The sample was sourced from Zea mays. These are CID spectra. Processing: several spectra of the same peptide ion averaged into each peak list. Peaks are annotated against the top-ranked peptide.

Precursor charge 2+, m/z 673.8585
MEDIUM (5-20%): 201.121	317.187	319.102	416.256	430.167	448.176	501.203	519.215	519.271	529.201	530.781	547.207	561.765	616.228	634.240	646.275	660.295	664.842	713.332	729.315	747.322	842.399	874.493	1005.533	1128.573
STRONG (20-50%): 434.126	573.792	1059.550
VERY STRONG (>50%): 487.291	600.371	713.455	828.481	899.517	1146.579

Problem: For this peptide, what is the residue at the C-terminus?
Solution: That is arginine (R).

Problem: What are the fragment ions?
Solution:
317.187,y(3) +AAR
416.256,y(4) +V
487.291,y(5) +A
600.371,y(6) +L
713.455,y(7) +I
828.481,y(8) +D
899.517,y(9) +A
1059.550,y(10) +C(+57.02)
1146.579,y(11) +S
573.792,y(11)²⁺
201.121,b(2) +TV
448.176,b(4) +SC(+57.02)
519.215,b(5) +A
634.240,b(6) +D
747.322,b(7) +I
1128.573,y(11)-H2O
430.167,b(4)-H2O
501.203,b(5)-H2O
616.228,b(6)-H2O
729.315,b(7)-H2O
842.399,b(8)-H2O
664.842,prec-H2O²⁺
319.102,int SC(+57.02)A
434.126,int SC(+57.02)AD

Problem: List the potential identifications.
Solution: TVSC(+57.02)ADILAVAAR (confidence 99%)

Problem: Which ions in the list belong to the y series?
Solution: y3, y4, y5, y6, y7, y8, y9, y10 and y11.

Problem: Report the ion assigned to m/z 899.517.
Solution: The ion y(9) accounts for m/z 899.517: the last 9 residues (ADILAVAAR), charge 1+.